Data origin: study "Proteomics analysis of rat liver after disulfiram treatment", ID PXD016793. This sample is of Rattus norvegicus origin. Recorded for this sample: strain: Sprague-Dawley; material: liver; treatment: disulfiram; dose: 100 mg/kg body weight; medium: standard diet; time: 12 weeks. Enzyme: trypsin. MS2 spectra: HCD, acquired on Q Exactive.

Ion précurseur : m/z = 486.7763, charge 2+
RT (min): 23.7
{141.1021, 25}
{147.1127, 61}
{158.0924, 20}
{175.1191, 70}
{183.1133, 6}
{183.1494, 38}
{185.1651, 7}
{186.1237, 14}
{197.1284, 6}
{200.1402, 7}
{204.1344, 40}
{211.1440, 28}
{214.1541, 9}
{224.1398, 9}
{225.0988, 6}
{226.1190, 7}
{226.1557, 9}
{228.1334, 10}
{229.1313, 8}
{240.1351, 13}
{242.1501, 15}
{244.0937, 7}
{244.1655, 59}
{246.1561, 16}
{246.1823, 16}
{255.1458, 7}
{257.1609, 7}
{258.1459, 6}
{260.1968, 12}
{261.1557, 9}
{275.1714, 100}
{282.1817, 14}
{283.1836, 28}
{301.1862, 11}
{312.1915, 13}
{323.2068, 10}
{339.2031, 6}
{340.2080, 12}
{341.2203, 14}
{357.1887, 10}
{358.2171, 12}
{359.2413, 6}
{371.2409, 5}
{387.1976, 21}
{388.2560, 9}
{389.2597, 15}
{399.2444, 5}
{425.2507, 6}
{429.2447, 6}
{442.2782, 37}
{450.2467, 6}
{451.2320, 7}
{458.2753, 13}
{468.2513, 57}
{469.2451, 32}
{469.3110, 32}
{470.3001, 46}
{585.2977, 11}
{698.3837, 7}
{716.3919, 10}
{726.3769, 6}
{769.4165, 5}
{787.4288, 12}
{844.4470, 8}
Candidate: K[Carbamidomethyl]AEAQIAGK
Assignment confidence: probable
Runners-up: [Carbamidomethyl]-KAEAQIAGK [unlikely]
The doubt is over which residue is modified.
Modified residues: carbamidomethylation on K1
Formula: C41H73N13O14
Precursor error: -2.0 ppm
Matched intensity: 27%
Backbone bonds with an ion: 6 of 8
Observed mass: 971.538 Da
Order not fixed by the main ion series: E3-Q5
Peak annotations for the first candidate:
147.11	y1
186.12	y2-18
204.13	y2
240.14	b2-17
242.15	internal IAG
257.16	b2
258.15	y3-17
275.17	y3
388.26	y4
585.30	b5
698.38	b6
716.39	y7
769.42	b7
787.43	y8